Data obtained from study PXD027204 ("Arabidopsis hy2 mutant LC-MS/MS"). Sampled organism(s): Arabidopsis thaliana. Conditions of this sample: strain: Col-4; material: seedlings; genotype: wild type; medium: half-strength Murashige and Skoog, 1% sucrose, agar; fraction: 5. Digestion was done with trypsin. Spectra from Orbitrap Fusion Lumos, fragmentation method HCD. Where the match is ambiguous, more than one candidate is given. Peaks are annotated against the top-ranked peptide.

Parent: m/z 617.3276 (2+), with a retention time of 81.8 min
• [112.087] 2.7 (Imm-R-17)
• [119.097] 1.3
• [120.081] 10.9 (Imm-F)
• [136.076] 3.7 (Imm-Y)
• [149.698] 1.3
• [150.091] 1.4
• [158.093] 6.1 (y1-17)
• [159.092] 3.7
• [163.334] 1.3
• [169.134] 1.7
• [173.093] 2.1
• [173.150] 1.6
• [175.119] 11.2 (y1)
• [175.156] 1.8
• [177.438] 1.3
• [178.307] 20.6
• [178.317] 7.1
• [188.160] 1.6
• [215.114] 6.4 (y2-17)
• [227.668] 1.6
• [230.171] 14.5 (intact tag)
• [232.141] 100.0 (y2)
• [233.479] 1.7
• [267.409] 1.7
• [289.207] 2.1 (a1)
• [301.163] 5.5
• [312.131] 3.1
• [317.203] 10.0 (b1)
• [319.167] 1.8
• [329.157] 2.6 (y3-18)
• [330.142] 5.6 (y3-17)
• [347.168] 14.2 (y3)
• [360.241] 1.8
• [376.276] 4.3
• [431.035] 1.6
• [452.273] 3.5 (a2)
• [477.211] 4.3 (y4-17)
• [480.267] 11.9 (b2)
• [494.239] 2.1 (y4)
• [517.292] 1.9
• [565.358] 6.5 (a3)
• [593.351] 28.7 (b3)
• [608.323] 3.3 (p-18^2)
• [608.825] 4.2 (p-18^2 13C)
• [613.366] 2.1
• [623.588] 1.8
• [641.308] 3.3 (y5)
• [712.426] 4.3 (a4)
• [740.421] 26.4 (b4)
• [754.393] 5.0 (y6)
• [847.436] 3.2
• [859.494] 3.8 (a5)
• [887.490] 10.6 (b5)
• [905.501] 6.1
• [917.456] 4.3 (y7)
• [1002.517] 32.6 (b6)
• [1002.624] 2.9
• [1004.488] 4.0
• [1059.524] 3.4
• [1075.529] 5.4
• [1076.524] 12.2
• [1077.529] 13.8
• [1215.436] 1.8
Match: (tmt)-SYLFFDGR
Probability: 99%
Modified residues: a TMT 6/10/11-plex tag on the N-terminus
Formula: C56[13C]4H85N12[15N]O15
Calculated mass: 1232.6393 Da
Explained intensity: 73%
Bonds covered: 7 of 7
Observed mass: 1232.641 Da
Residues the ladder does not order: none